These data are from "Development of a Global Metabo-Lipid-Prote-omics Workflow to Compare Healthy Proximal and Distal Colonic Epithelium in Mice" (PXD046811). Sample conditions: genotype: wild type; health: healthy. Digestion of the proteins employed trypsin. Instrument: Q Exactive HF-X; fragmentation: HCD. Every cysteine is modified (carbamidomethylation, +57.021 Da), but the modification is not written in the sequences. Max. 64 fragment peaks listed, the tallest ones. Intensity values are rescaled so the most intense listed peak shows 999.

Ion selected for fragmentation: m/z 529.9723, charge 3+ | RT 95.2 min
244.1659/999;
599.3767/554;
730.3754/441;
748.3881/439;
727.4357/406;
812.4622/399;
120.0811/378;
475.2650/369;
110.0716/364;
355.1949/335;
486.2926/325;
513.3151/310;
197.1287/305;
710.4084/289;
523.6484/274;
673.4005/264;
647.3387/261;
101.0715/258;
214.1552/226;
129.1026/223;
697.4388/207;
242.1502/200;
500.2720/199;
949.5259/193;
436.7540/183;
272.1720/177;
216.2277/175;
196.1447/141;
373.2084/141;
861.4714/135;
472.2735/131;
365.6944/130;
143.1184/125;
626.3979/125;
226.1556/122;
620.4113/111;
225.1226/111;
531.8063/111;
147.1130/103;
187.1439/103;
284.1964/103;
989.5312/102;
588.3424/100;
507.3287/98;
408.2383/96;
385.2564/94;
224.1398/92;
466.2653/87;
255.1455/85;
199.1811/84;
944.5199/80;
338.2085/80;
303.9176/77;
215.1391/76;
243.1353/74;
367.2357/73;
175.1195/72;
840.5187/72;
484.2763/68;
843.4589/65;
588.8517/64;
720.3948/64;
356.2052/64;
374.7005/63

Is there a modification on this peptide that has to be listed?
No.

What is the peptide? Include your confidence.
  KEELFTLQLIEPK	99%

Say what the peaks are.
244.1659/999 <y2>;
599.3767/554 <y5>;
730.3754/441 <b6-H2O>;
748.3881/439 <b6>;
727.4357/406 <y6>;
812.4622/399 <?>;
120.0811/378 <imm. F>;
475.2650/369 <?>;
110.0716/364 <?>;
355.1949/335 <y3-H2O>;
486.2926/325 <y4>;
513.3151/310 <?>;
197.1287/305 <internal TL-H2O>;
710.4084/289 <y6-NH3>;
523.6484/274 <?>;
673.4005/264 <?>;
647.3387/261 <b5>;
101.0715/258 <imm. Q>;
214.1552/226 <internal LQ-CO>;
129.1026/223 <y1-H2O>;
697.4388/207 <?>;
242.1502/200 <internal LQ>;
500.2720/199 <b4>;
949.5259/193 <?>;
436.7540/183 <?>;
272.1720/177 <?>;
216.2277/175 <?>;
196.1447/141 <?>;
373.2084/141 <y3>;
861.4714/135 <b7>;
472.2735/131 <a4>;
365.6944/130 <b6-H2O++>;
143.1184/125 <?>;
626.3979/125 <?>;
226.1556/122 <y2-H2O>;
620.4113/111 <?>;
225.1226/111 <internal EL-H2O>;
531.8063/111 <?>;
147.1130/103 <y1>;
187.1439/103 <internal TL-CO>;
284.1964/103 <?>;
989.5312/102 <b8>;
588.3424/100 <?>;
507.3287/98 <?>;
408.2383/96 <?>;
385.2564/94 <?>;
224.1398/92 <?>;
466.2653/87 <?>;
255.1455/85 <?>;
199.1811/84 <?>;
944.5199/80 <?>;
338.2085/80 <?>;
303.9176/77 <?>;
215.1391/76 <internal TL>;
243.1353/74 <internal EL>;
367.2357/73 <?>;
175.1195/72 <?>;
840.5187/72 <y7>;
484.2763/68 <internal QLIE>;
843.4589/65 <b7-H2O>;
588.8517/64 <?>;
720.3948/64 <a6>;
356.2052/64 <?>;
374.7005/63 <b6++>

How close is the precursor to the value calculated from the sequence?
The m/z calculates to 529.9713, so the error is +2.0 ppm.